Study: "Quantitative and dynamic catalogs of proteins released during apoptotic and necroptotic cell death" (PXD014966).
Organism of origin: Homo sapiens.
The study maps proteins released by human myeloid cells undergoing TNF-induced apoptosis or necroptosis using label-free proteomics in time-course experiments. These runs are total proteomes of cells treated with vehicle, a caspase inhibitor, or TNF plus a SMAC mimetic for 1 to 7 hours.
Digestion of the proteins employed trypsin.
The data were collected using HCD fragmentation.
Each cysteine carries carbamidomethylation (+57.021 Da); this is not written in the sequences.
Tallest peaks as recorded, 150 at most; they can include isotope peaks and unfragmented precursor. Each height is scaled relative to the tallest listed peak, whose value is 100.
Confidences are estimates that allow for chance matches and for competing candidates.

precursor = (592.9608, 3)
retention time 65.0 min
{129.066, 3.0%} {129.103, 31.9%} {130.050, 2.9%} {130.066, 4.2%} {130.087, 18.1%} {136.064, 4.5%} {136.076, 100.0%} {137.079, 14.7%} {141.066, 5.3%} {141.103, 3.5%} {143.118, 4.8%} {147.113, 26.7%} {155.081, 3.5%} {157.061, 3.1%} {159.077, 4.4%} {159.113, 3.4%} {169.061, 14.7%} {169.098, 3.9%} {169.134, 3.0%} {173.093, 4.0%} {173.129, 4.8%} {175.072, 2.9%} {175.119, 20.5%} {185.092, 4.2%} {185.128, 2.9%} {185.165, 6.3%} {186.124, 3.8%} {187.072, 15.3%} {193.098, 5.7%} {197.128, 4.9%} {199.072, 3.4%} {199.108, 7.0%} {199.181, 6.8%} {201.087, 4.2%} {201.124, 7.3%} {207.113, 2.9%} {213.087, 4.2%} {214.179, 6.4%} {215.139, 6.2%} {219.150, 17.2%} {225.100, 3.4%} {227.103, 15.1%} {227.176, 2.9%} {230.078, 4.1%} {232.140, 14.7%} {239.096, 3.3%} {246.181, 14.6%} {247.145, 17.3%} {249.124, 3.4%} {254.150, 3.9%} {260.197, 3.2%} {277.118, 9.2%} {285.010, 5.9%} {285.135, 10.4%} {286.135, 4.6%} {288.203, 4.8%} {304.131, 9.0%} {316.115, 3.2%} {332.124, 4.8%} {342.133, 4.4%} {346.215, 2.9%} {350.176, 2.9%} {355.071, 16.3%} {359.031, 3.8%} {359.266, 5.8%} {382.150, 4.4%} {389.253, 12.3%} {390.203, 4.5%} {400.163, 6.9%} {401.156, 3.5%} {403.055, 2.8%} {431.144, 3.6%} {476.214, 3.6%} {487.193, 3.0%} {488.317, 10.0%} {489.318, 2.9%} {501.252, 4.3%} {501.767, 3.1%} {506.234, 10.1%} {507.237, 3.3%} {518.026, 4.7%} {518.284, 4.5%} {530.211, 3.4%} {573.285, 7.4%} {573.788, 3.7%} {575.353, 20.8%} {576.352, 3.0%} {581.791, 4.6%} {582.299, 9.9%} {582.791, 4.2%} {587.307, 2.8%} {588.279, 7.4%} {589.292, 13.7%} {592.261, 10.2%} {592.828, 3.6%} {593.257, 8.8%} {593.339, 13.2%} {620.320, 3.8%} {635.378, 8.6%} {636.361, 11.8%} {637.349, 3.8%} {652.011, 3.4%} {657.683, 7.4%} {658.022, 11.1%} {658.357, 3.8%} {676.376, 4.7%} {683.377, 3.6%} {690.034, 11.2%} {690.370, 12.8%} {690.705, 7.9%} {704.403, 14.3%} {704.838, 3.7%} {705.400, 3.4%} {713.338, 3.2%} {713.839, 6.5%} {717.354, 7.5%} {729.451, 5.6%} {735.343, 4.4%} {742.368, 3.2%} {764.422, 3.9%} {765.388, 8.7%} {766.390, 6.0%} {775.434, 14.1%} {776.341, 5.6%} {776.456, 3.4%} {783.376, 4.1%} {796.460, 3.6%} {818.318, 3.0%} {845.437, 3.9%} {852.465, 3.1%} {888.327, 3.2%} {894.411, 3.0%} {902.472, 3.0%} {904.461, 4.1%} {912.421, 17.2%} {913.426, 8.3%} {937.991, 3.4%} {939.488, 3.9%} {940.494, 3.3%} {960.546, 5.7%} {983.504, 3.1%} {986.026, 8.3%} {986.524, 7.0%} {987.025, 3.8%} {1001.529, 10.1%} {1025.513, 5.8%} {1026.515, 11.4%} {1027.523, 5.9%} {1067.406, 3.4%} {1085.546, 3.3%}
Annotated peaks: y1 = 175.119 | y3-H2O(2+) = 186.124 | a2 = 219.150 | b2 = 247.145 | y2 = 288.203 | b3 = 346.215 | y3 = 389.253 | y4 = 488.317 | y4 isotope = 489.318 | y5 = 575.353 | y5 isotope = 576.352 | y6 = 704.403 | y6 isotope = 705.400 | y7 = 775.434 | b7 = 776.341 | y9-H2O = 983.504 | y9 = 1001.529
Candidate: VFVGEEDPEAESVTLR
Estimated probability: 0.99
Not ruled out: none found
Mods: none | Elemental formula: C77H121N19O29 | Precursor mass error: +1.6 ppm | Intensity explained: 15% | Protein match: Fermitin family homolog 3 (FERMT3, Q86UX7) | Residues: 20-35 | Taxon: Homo sapiens | Measured neutral mass: 1775.861 Da | Order not shown by the fragments: V1-F2, G4-D7, P8-E9
Likely also present: EGYDFHSSSEFEIVK (3+, m/z 591.94): y1 = 147.113 | b2 = 187.072 | y2 = 246.181 | y3 = 359.266 | y5 = 635.378 | y6 = 764.422 | y9 = 1025.513